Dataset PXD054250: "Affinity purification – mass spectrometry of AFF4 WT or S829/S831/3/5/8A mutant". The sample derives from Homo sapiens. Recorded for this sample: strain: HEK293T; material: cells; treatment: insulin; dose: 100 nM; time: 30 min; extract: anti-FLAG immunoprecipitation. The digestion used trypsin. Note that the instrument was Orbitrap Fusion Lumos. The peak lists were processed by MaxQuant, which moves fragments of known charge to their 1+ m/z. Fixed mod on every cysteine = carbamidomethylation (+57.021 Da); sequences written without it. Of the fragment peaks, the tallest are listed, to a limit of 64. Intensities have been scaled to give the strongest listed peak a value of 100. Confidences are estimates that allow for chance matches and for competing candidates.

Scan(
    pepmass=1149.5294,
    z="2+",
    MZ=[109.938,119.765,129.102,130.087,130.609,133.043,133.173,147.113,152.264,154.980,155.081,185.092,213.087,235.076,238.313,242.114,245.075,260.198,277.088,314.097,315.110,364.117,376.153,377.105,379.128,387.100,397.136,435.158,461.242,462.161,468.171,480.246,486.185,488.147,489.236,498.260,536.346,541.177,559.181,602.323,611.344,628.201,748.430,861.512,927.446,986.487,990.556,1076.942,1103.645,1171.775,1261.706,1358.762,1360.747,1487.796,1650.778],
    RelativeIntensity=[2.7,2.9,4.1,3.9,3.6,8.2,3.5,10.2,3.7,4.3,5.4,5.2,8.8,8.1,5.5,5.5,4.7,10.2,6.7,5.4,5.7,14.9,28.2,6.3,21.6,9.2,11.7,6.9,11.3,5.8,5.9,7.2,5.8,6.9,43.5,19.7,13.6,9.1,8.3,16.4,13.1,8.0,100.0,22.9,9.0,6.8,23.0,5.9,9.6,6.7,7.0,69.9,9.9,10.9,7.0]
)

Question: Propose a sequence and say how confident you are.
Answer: EDCTASM(ox)EPSAIELPDYLIK, 99%

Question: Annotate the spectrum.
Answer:
ion	m/z
y1-H2O	129.102
y1-NH3	130.087
immonium C(cam)	133.043
y1	147.113
int PS	185.092
int PD	213.087
int SM(ox)	235.076
b2	245.075
y2	260.198
int M(ox)E	277.088
int SM(ox)E	364.117
int PDY	376.153
b3-H2O	387.100
int ASM(ox)E	435.158
b4-H2O	488.147
int LPDY	489.236
int PSAIE	498.260
y4	536.346
b5-H2O	559.181
int PDYLI	602.323
int PSAIEL	611.344
y6	748.430
y7	861.512
y8	990.556
y9	1103.645
y11	1261.706
y12	1358.762
y13	1487.796

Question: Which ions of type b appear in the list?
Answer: b2.

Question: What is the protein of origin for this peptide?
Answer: RNA polymerase II elongation factor ELL2 (ELL2, O00472), residues 512 to 531.